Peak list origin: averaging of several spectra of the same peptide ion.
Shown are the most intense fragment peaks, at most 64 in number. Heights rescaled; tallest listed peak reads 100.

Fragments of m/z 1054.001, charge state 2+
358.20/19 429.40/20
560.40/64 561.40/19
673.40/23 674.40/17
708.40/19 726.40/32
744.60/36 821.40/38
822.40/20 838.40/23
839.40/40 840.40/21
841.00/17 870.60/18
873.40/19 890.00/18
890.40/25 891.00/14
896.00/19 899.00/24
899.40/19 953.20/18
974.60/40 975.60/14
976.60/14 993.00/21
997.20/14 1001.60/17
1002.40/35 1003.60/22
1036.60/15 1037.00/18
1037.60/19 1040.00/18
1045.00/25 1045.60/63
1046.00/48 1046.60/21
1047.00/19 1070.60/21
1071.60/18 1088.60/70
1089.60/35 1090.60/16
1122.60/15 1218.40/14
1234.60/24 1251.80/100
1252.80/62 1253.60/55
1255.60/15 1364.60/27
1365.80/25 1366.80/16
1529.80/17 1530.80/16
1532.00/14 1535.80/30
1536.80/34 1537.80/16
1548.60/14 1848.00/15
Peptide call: YFGGFGNLYNTEAIMANPK
P(correct): 0.99
Formula: C97H139N23O28S; Bonds covered: 13 of 18; Stretches of unproven order: Y1-F2, G4-F5, G6-N7, N17-K19
Identified fragments:
mz,ion
358.20,y3
429.40,y4
560.40,y5
561.40,y5 13C
673.40,y6
726.40,y7-H2O or b7-NH3
744.60,y7
838.40,b8-H2O
839.40,b8-NH3
840.40,b8-NH3 13C
870.60,y16++
873.40,y8
890.00,y17-H2O++
899.00,y17++
974.60,y9
975.60,y9 13C
1001.60,b9-H2O
1045.00,precursor-H2O++
1070.60,y10-H2O
1088.60,y10
1089.60,y10 13C
1234.60,b11
1251.80,y11
1252.80,y11 13C
1364.60,y12
1529.80,b14-H2O
1530.80,b14-H2O 13C
1535.80,y14
1536.80,y14 13C

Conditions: Derived from Danio rerio. Fragmentation method: CID. Low-resolution MS/MS; allow 0.5 m/z on fragment masses.